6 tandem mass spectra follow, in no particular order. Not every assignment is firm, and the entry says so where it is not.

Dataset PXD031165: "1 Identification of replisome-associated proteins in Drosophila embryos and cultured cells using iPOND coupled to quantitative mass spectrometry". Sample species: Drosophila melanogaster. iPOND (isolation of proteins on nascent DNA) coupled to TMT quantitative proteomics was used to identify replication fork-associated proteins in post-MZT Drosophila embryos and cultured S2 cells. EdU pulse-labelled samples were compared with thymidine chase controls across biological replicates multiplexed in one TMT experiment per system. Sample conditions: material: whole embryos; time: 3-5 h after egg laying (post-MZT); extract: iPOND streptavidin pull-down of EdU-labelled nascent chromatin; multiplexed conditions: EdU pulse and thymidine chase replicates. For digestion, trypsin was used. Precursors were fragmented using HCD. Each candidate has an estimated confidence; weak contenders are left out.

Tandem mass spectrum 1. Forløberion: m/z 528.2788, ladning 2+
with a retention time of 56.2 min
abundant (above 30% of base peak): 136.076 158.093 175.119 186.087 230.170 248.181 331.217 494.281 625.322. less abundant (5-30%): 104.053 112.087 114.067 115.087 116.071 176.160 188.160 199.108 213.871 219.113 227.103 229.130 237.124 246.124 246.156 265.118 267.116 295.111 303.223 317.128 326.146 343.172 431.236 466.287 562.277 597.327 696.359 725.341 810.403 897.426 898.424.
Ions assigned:
175.119 → y1 +R
246.156 → y2 +A
431.236 → y4 +AN
562.277 → y5 +M
725.341 → y6 +Y
331.217 → b1 +[TMT6plex]-T
494.281 → b2 +Y
625.322 → b3 +M
696.359 → b4 +A
810.403 → b5 +N
158.093 → y1-NH3
229.130 → y2-NH3
343.172 → y3-NH3
303.223 → a1
466.287 → a2
597.327 → a3
186.087 → internal-AN
267.116 → internal-YM-CO
295.111 → internal-YM
317.128 → internal-MAN
104.053 → Imm-M
112.087 → Imm-R-NH3
136.076 → Imm-Y
230.170 → tag ion
Sequence: [TMT6plex]-TYMANAR
Chance of being right: 99%
Calculated monoisotopic mass: 1054.5433 Da; Species: Drosophila melanogaster; Measured neutral mass: 1054.543 Da

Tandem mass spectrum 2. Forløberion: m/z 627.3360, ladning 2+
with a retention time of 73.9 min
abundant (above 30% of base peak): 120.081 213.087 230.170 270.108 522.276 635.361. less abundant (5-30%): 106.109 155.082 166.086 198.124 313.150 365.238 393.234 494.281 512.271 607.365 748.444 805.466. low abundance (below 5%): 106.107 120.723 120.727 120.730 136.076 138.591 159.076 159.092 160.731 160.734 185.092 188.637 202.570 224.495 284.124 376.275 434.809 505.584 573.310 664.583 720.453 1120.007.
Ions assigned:
166.086 → y1 +F
393.234 → b1 +[TMT6plex]-Y
522.276 → b2 +E
635.361 → b3 +L
748.444 → b4 +I
805.466 → b5 +G
365.238 → a1
494.281 → a2
607.365 → a3
720.453 → a4
155.082 → internal-GP
185.092 → internal-PD-CO
213.087 → internal-PD
270.108 → internal-GPD
284.124 → internal-PDA
120.081 → Imm-F
136.076 → Imm-Y
230.170 → tag ion
Sequence: [TMT6plex]-YELIGPDAF
Chance of being right: 98%
Calculated monoisotopic mass: 1252.6542 Da; Measured neutral mass: 1252.657 Da

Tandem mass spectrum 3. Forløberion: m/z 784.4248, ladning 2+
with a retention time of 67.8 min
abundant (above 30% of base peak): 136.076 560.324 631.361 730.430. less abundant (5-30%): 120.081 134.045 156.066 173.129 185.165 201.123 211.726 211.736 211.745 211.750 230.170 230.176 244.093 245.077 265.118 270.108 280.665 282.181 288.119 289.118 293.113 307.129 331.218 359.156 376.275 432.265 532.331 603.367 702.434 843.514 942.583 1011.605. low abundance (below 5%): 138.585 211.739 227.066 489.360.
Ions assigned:
134.045 → y1 +D
331.218 → b1 +[TMT6plex]-T
432.265 → b2 +T
560.324 → b3 +Q
631.361 → b4 +A
730.430 → b5 +V
843.514 → b6 +I
942.583 → b7 +V
245.077 → y2-H2O
1011.605 → b8-H2O
532.331 → a3
603.367 → a4
702.434 → a5
173.129 → internal-SI-CO
201.123 → internal-SI
265.118 → internal-YE-CO
293.113 → internal-YE
136.076 → Imm-Y
230.170 → tag ion
Sequence: [TMT6plex]-TTQAVIVSIYED
Chance of being right: 99%
Calculated monoisotopic mass: 1566.8344 Da; Species: Drosophila melanogaster; Measured neutral mass: 1566.835 Da

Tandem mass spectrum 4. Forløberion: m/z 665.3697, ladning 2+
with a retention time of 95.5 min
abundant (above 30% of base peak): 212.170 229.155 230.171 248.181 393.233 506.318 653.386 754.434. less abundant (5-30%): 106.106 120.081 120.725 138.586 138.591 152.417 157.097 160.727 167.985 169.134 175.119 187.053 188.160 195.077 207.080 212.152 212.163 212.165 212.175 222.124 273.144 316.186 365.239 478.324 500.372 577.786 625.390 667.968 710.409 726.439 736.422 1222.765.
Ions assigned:
229.155 → y2 +PL
316.186 → y3 +S
393.233 → b1 +[TMT6plex]-Y
506.318 → b2 +I
653.386 → b3 +F
754.434 → b4 +T
736.422 → b4-H2O
365.239 → a1
478.324 → a2
625.390 → a3
726.439 → a4
120.081 → Imm-F
230.171 → tag ion
Sequence: [TMT6plex]-YIFTIM[Oxidation]SPL
Chance of being right: 99%
Calculated monoisotopic mass: 1328.7253 Da; Species: Drosophila melanogaster; Measured neutral mass: 1328.725 Da

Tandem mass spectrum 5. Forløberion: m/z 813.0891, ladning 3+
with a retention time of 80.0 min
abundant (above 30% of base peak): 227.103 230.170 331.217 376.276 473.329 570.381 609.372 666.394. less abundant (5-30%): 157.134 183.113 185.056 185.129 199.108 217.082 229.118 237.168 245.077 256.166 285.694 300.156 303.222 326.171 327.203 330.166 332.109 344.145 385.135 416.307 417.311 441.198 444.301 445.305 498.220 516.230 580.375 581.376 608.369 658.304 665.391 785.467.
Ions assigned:
376.276 → y1 +K[TMT6plex]
473.329 → y2 +P
237.168 → y2(2+)
570.381 → y3 +P
285.694 → y3(2+)
185.129 → b2 +LA
300.156 → b3 +D
516.230 → b5 +SE
498.220 → b5-H2O
157.134 → a2
256.166 → internal-IAA
326.171 → internal-PEV
327.203 → internal-IAAA
330.166 → internal-SEI
332.109 → internal-DSE
344.145 → internal-EVD
441.198 → internal-PEVD
230.170 → tag ion
Sequence: LADSEIAAALDEPEVDEVPPK[TMT6plex]
Chance of being right: 80%
Measured neutral mass: 2436.245 Da

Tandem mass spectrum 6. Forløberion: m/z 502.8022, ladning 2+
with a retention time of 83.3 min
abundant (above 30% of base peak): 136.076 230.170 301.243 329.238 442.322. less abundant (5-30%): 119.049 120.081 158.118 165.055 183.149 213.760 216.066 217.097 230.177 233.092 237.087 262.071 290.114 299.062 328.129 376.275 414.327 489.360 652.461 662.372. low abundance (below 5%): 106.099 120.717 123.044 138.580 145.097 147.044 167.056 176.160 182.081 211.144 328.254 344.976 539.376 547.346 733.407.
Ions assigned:
182.081 → y1 +Y
329.238 → b1 +[TMT6plex]-V
442.322 → b2 +I
539.376 → b3 +P
652.461 → b4 +L
301.243 → a1
414.327 → a2
183.149 → internal-IP-CO
211.144 → internal-IP
136.076 → Imm-Y
230.170 → tag ion
Sequence: [TMT6plex]-VIPLGNY
Chance of being right: 95%
Calculated monoisotopic mass: 1003.5905 Da; Species: Drosophila melanogaster; Measured neutral mass: 1003.590 Da